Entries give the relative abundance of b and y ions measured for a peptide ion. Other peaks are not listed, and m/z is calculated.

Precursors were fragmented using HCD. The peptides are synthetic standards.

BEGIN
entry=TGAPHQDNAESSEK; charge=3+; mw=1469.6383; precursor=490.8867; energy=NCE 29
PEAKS
159.076 <531> "b2"
230.114 <80> "b3"
450.219 <135> "y4"
572.747 <348> "y10++"
579.262 <237> "y5"
621.273 <1000> "y11++"
656.792 <92> "y12++"
685.303 <684> "y13++"
879.369 <122> "y8"
END

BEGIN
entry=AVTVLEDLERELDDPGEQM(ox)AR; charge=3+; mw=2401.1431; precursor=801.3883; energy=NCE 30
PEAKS
171.113 <624> "b2"
175.119 <250> "y1"
261.129 <87> "y4++"
272.160 <526> "b3"
371.229 <344> "b4"
402.687 <676> "y7++"
460.201 <60> "y8++"
484.313 <127> "b5"
521.250 <161> "y4"
650.293 <82> "y5"
707.314 <106> "y6"
804.367 <1000> "y7"
837.891 <152> "y14++"
895.405 <162> "y15++"
919.394 <220> "y8"
970.509 <91> "b9"
1016.468 <304> "y17++"
1066.002 <194> "y18++"
1116.526 <215> "y19++"
1255.653 <193> "b11"
END

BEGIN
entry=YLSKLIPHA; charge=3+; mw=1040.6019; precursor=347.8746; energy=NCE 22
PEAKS
162.587 <5> "y3++"
219.129 <7> "y4++"
227.114 <110> "y2"
246.644 <10> "b4++"
275.671 <9> "y5++"
277.155 <84> "b2"
303.186 <18> "b5++"
324.167 <641> "y3"
339.719 <122> "y6++"
359.729 <9> "b6++"
364.187 <7> "b3"
383.235 <717> "y7++"
437.251 <117> "y4"
439.777 <1000> "y8++"
492.282 <30> "b4"
550.335 <202> "y5"
605.366 <85> "b5"
678.430 <39> "y6"
765.462 <34> "y7"
END

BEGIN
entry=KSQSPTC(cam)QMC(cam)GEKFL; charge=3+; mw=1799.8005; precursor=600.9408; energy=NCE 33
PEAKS
132.102 <1000> "y1"
216.134 <126> "b2"
279.170 <325> "y2"
315.166 <409> "b6++"
344.193 <246> "b3"
377.184 <132> "y6++"
407.265 <417> "y3"
431.225 <553> "b4"
459.211 <47> "b8++"
524.731 <52> "b9++"
528.278 <80> "b5"
536.308 <44> "y4"
593.329 <417> "y5"
629.325 <575> "b6"
753.360 <685> "y6"
789.356 <270> "b7"
835.360 <97> "b14++"
884.400 <244> "y7"
917.415 <398> "b8"
1012.459 <58> "y8"
1048.455 <83> "b9"
END

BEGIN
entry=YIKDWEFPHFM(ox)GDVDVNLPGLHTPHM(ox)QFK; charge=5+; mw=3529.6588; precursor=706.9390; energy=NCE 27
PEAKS
147.113 <22> "y1"
277.155 <22> "b2"
294.181 <20> "y2"
402.197 <5> "y6++"
418.203 <5> "b6++"
422.240 <6> "y3"
436.889 <232> "y11+++"
474.583 <18> "y12+++"
512.598 <8> "y13+++"
520.277 <24> "b4"
521.250 <37> "y8++"
540.263 <8> "b8++"
561.582 <23> "b13+++"
577.792 <9> "y9++"
606.303 <67> "y10++"
632.947 <16> "b15+++"
654.830 <1000> "y11++"
655.328 <619> "y17+++"
706.356 <382> "b5"
711.372 <77> "y12++"
741.679 <13> "b18+++"
755.845 <11> "b11++"
768.393 <112> "y13++"
803.387 <60> "y6"
817.927 <16> "y14++"
835.398 <28> "b6"
841.869 <62> "b13++"
875.441 <22> "y15++"
891.403 <41> "b14++"
904.435 <46> "y7"
948.917 <229> "b15++"
982.467 <22> "b7"
998.451 <95> "b16++"
1041.493 <16> "y8"
1055.472 <161> "b17++"
1112.014 <13> "b18++"
END

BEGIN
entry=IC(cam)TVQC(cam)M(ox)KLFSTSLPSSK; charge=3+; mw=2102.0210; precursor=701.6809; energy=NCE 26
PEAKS
147.113 <42> "y1"
234.145 <19> "y2"
274.122 <301> "b2"
375.170 <79> "b3"
418.230 <225> "y4"
474.238 <20> "b4"
477.251 <12> "y9++"
519.232 <42> "b8++"
531.314 <40> "y5"
575.775 <97> "b9++"
597.840 <38> "y11++"
602.297 <18> "b5"
618.346 <74> "y6"
649.309 <35> "b10++"
671.358 <15> "y12++"
719.393 <98> "y7"
751.373 <139> "y13++"
806.425 <255> "y8"
815.402 <174> "y14++"
864.937 <240> "y15++"
915.460 <1000> "y16++"
953.494 <225> "y9"
995.476 <419> "y17++"
1037.458 <24> "b8"
1066.578 <60> "y10"
1150.542 <17> "b9"
1501.739 <16> "y13"
END

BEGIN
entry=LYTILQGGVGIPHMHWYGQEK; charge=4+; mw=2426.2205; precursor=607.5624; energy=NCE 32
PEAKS
147.113 <35> "y1"
276.155 <25> "y2"
277.155 <183> "b2"
378.202 <154> "b3"
405.850 <10> "y9+++"
438.201 <71> "y10+++"
461.235 <80> "y4"
491.286 <90> "b4"
527.926 <12> "y13+++"
539.742 <18> "y8++"
604.370 <37> "b5"
608.272 <101> "y9++"
608.626 <16> "y16+++"
624.299 <85> "y5"
656.798 <1000> "y10++"
713.340 <37> "y11++"
741.851 <324> "y12++"
791.385 <76> "y13++"
810.378 <92> "y6"
819.896 <80> "y14++"
846.472 <29> "b8"
848.407 <442> "y15++"
912.436 <65> "y16++"
947.437 <124> "y7"
968.978 <105> "y17++"
1002.562 <16> "b10"
1025.520 <10> "y18++"
1078.477 <107> "y8"
1215.536 <28> "y9"
1312.589 <205> "y10"
END

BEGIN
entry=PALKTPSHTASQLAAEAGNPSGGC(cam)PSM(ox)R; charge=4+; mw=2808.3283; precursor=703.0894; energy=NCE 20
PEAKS
169.097 <17> "b2"
175.119 <8> "y1"
253.623 <45> "y4++"
390.660 <24> "y7++"
434.176 <19> "y8++"
468.593 <34> "b14+++"
482.702 <1000> "y9++"
492.272 <31> "b15+++"
502.780 <16> "b10++"
506.239 <203> "y4"
535.286 <141> "b16+++"
539.724 <95> "y10++"
558.965 <104> "b17+++"
568.235 <42> "y11++"
577.972 <79> "b18+++"
603.753 <34> "y12++"
610.325 <52> "b12++"
615.987 <149> "b19+++"
648.338 <31> "b20+++"
666.270 <52> "y5"
666.867 <82> "b13++"
677.348 <63> "b21+++"
696.355 <42> "b22+++"
702.386 <302> "b14++"
715.363 <19> "b23+++"
723.291 <86> "y6"
737.904 <161> "b15++"
780.313 <270> "y7"
802.426 <343> "b16++"
837.944 <161> "b17++"
866.455 <332> "b18++"
867.345 <82> "y8"
923.476 <947> "b19++"
964.398 <429> "y9"
1015.519 <31> "b21++"
1078.440 <26> "y10"
1152.556 <23> "b24++"
END